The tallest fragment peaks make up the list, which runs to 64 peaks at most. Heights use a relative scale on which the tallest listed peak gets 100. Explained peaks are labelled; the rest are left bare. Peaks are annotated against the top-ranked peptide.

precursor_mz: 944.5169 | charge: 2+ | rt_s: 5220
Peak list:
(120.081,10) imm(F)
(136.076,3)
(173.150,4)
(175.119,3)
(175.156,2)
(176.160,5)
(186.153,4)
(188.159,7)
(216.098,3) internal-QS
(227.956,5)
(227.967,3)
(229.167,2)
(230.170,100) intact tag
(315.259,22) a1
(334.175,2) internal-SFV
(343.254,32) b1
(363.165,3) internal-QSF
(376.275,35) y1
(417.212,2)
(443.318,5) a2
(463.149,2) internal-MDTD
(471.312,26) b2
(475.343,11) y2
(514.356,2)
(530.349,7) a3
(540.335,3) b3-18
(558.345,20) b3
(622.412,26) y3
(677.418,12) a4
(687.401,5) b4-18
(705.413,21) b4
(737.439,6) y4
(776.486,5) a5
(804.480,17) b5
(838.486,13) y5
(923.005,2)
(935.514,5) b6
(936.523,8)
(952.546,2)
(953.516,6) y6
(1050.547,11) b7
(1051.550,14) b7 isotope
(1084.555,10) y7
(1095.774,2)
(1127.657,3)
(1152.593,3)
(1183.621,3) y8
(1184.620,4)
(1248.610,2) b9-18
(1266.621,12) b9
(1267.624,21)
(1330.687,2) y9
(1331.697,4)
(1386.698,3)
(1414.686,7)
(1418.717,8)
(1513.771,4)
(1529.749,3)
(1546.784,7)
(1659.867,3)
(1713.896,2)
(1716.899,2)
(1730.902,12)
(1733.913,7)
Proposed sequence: [TMT6plex]-IQSFVMDTDFVK[TMT6plex], probability 99%
Modifications: a TMT 6/10/11-plex tag on the N-terminus and a TMT 6/10/11-plex tag on K12 | Formula: C81[13C]8H140N16[15N]2O24S | Protein match: Trifunctional enzyme subunit alpha, mitochondrial (Mtpalpha, Q9V397) | Precursor neutral mass: 1887.019 Da

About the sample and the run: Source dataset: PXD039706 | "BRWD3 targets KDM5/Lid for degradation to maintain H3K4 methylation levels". The specimen is from Drosophila melanogaster. Sample details: material: embryos; time: 18-24 h after egg laying; extract: anti-HA immunoprecipitation; mixed conditions: BRWD3-HA IP and Oregon-R control IP, 3 replicates each. Protease for the digest: trypsin. The mass spectrometer used was Orbitrap Fusion, with HCD as the fragmentation method.